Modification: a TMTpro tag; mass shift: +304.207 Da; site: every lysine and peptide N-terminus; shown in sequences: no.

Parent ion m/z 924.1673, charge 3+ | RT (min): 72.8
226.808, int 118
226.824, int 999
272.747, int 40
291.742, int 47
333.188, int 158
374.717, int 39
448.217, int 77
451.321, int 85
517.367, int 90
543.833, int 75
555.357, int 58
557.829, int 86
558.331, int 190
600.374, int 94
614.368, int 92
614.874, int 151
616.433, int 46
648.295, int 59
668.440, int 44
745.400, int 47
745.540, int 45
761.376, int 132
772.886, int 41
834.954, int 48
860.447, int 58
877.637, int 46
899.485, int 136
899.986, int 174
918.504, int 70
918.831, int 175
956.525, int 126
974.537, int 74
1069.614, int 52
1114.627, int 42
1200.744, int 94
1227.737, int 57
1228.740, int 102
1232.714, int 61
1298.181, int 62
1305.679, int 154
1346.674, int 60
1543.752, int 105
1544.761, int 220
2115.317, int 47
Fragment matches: 333.188 -> y3, 374.717 -> b4++, 448.217 -> y4, 557.829 -> b8++, 614.368 -> b9++, 648.295 -> y6, 761.376 -> y7, 834.954 -> b13++, 860.447 -> y8, 899.485 -> b14++, 899.986 -> b14++ M+1, 918.504 -> parent-NH3+++, 918.831 -> parent-NH3+++ M+1, 1227.737 -> b9, 1543.752 -> y14
Best match: EGTRPAVVIPTNEELVIAQ[+0.9840]DASR - 0.90
Molecular formula: C113[13C]7H201N31[15N]2O41 | Calculated mass: 2769.4833 Da | Precursor mass error: -1.2 ppm | Precursor neutral mass: 2769.480 Da | Order taken from the database: E1-R4, P5-V8, P10-E13, A18-Q19, A21-R23

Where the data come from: Protein cleavage by trypsin. Spectra were acquired on Orbitrap Fusion Lumos.